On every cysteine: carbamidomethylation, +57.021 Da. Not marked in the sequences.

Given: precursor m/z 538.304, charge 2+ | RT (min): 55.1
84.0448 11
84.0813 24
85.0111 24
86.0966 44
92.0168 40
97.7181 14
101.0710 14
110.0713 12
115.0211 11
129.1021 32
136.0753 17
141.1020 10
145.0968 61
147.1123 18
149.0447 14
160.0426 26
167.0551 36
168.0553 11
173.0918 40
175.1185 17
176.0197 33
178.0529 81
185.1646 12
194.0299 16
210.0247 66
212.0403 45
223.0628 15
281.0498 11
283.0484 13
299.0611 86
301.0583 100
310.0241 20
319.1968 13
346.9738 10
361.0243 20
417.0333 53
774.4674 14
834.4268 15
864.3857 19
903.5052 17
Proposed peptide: TAETLQIATK (confidence 0.90)
Mods: none
Elemental formula: C46H82N12O17
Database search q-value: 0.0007
Protein: Disks large 1 tumor suppressor protein (dlg1, P31007)
Protein positions: 71-80
Residues whose order the peaks leave open: T1-A2, T4-I7, A8-T9
Fragment assignments:
- imm. E-H2O, 84.0448
- imm. K-NH3, 84.0813
- imm. L/I, 86.0966
- imm. Q, 101.0710
- y1-H2O, 129.1021
- a2, 145.0968
- y1, 147.1123
- b2, 173.0918
- y3, 319.1968
- y7, 774.4674
- y8, 903.5052

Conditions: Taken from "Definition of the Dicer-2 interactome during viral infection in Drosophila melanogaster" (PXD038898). Taxon: Drosophila melanogaster. The sample: material: whole adult flies; extract: anti-GFP immunoprecipitate. Digestion: trypsin. Measured on Q Exactive.